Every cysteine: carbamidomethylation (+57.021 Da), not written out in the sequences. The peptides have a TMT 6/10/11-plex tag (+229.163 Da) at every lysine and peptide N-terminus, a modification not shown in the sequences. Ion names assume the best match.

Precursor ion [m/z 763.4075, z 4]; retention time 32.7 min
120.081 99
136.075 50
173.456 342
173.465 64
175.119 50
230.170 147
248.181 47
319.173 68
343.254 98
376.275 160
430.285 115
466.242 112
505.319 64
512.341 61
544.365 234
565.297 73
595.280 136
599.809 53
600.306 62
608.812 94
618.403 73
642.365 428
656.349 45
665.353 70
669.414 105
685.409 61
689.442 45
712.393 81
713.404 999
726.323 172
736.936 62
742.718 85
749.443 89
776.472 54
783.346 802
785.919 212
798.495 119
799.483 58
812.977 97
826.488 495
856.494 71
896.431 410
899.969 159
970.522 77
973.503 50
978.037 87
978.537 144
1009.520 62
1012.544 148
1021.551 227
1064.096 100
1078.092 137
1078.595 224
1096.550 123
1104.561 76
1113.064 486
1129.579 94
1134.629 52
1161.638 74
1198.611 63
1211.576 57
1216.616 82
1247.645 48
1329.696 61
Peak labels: 713.404 = b5; 783.346 = y7; 826.488 = b6; 1113.064 = y18^2; 642.365 = b4; 896.431 = y8; 1021.551 = b15^2; 1078.595 = b16^2 M+1; 726.323 = y6; 1012.544 = b15-18^2; 230.170 = tag ion; 978.537 = b14^2 M+1; 1078.092 = b16^2; 595.280 = y5; 1096.550 = y10; 798.495 = a6; 430.285 = b2; 466.242 = y4; 669.414 = b9^2; 120.081 = immonium F; 343.254 = b1; 812.977 = b11^2; 978.037 = b14^2; 1104.561 = y18-17^2; 856.494 = b12^2; 319.173 = y3; 1009.520 = y9; 512.341 = int. PGK; 685.409 = a5; 1211.576 = y11; 1134.629 = b17^2; 175.119 = y1
Peptide matches:
#1 LSPDAIPGKWTSQDSLLGMEFSGR	99%
Modifications: only the fixed ones
Theoretical neutral mass: 3049.5949 Da
Share of listed intensity explained: 69%
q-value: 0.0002
Species: Homo sapiens
Order taken from the database: P3-D4, P7-K9, W10-T11, S22-G23

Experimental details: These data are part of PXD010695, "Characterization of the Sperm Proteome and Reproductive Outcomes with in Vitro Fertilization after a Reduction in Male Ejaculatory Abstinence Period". Origin (species): Homo sapiens. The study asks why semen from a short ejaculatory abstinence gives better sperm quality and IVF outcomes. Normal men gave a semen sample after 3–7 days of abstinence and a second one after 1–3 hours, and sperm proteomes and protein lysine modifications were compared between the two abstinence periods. Sample conditions: material: sperm from semen; clinical group: normal. The enzyme used for digestion was trypsin. Which instrument and fragmentation? Orbitrap Fusion and HCD.